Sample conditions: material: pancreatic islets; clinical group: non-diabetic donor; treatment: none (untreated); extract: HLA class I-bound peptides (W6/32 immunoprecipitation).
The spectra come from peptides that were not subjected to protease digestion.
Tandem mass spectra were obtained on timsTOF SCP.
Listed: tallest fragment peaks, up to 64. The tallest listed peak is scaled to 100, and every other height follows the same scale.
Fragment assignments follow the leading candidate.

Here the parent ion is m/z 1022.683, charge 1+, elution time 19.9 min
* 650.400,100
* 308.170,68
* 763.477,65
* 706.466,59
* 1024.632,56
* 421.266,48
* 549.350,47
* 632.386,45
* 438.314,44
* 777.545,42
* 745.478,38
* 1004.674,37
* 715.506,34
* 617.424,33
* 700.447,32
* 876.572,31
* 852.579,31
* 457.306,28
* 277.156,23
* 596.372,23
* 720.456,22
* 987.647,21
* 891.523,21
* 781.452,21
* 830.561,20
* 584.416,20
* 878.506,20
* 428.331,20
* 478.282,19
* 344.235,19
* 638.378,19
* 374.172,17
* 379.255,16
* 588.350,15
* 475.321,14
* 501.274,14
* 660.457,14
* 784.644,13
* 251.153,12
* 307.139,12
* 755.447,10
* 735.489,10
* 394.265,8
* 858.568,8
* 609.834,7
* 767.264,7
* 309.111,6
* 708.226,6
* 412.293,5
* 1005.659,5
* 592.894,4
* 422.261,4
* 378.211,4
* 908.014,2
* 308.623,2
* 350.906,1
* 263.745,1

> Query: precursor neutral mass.
Evaluating 1 × (m/z − 1.00728) gives 1021.676 Da.

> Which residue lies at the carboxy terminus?
The residue is lysine (K).

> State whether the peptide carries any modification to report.
None.

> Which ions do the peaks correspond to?
mz,ion
715.506,y6
852.579,y7 +H
308.170,b3 +AVH
421.266,b4 +L
549.350,b5 +K
650.400,b6 +T
763.477,b7 +L
876.572,b8 +L
457.306,y4-NH3
584.416,y5-H2O
632.386,b6-H2O
745.478,b7-H2O
858.568,b8-H2O
735.489,a7
1004.674,p-H2O
1005.659,p-NH3
251.153,internal-HL

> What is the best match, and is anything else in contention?
AVHLKTLLK
Match confidence: 0.99
Also possible: none close

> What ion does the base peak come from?
The ion observed at m/z 650.400 is b6. It represents the first 6 residues (AVHLKT), charge 1+.

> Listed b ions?
b3, b4, b5, b6, b7 and b8.

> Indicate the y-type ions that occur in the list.
y6 and y7.